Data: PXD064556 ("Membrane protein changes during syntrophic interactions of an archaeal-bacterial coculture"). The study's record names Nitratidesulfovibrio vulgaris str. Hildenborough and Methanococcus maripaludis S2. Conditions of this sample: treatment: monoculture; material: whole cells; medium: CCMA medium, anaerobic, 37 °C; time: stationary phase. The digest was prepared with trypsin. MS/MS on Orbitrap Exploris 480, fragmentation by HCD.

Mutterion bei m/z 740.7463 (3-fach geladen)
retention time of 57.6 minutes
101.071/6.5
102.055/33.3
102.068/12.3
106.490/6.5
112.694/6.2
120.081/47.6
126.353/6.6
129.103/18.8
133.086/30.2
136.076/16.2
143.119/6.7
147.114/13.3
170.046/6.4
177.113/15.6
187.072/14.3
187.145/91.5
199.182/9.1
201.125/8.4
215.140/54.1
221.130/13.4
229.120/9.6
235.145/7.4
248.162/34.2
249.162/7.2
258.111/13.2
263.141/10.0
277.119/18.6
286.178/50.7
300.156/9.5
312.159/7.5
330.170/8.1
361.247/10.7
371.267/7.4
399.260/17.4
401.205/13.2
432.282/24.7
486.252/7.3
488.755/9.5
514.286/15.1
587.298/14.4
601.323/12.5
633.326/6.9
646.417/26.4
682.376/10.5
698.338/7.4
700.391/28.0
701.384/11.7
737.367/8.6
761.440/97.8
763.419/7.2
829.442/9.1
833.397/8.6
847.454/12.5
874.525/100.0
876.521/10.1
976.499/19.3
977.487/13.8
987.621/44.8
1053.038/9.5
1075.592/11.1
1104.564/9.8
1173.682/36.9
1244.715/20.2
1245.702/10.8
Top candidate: TLAISDVFEAGEIIDTLAITK, probable
Calculated mass: 2219.1937 Da; Precursor mass error: +10.5 ppm; Backbone bonds with an ion: 17 of 20; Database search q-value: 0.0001
Assigned peaks: imm E = 102.055 | imm F = 120.081 | y1-H2O = 129.103 | y1 = 147.114 | internal-GE = 187.072 | a2 = 187.145 | internal-IS = 201.125 | b2 = 215.140 | internal-ID = 229.120 | y2 = 248.162 | internal-EAG = 258.111 | internal-FE = 277.119 | b3 = 286.178 | internal-GEI = 300.156 | internal-IDT-H2O = 312.159 | internal-IDT = 330.170 | y3 = 361.247 | a4 = 371.267 | b4 = 399.260 | internal-DTLA = 401.205 | y4 = 432.282 | b6 = 601.323 | y6 = 646.417 | b7-H2O = 682.376 | b7 = 700.391 | y7 = 761.440 | b8-H2O = 829.442 | b8 = 847.454 | y8 = 874.525 | b9 = 976.499 | y9 = 987.621 | b11 = 1104.564 | y11 = 1173.682 | y12 = 1244.715